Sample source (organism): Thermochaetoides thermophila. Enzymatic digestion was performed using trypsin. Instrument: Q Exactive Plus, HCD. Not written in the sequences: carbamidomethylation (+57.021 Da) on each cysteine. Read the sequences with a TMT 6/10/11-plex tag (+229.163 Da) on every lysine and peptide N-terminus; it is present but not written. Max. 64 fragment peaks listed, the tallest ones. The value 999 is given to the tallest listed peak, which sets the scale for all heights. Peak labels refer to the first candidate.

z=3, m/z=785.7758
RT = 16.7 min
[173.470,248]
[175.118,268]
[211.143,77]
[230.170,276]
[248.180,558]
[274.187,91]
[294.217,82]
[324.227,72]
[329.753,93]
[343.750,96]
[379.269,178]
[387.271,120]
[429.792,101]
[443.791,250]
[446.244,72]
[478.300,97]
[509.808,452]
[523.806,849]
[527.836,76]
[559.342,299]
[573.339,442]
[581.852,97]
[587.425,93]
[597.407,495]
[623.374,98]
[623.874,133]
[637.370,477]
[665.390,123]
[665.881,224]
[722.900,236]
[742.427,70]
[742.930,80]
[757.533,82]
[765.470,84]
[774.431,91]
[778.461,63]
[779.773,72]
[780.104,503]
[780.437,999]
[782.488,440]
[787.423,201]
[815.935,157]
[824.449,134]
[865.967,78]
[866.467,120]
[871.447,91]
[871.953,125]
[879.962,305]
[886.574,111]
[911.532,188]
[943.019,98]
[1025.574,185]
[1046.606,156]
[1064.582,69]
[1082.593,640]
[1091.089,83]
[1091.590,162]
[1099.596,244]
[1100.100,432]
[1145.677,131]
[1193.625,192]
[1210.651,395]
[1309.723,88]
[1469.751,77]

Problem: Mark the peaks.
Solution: y1 175.12, internal PI 211.14, whole tag 230.17, y2 274.19, b1 2+ 294.22, internal PIL 324.23, b2 2+ 343.75, b3 2+ 379.27, y3 387.27, b4 2+ 443.79, b5 2+ 523.81, b6 2+ 573.34, b1 587.43, y5 597.41, b7 2+ 637.37, b8 2+ 665.88, b9 2+ 722.90, b3 757.53, prec-H2O 3+ 779.77, prec-NH3 3+ 780.10, prec-NH3 3+ 13C 780.44, y7 782.49, b10 2+ 787.42, b11 2+ 815.94, b12-NH3 2+ 871.45, b12-NH3 2+ 13C 871.95, b12 2+ 879.96, b4 886.57, y8 911.53, y9 1025.57, b5 1046.61, y10-H2O 1064.58, y10 1082.59, b6 1145.68, y11-NH3 1193.63, y11 1210.65, y12 1309.72, y13 1469.75

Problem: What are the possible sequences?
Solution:
- KVAECVQGNEGQPILVR (confidence 0.99)

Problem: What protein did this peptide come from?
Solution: Probable 26S proteasome regulatory subunit p27 (CTHT_0053980, G0SBL2, Chaetomium thermophilum), residues 188 to 204.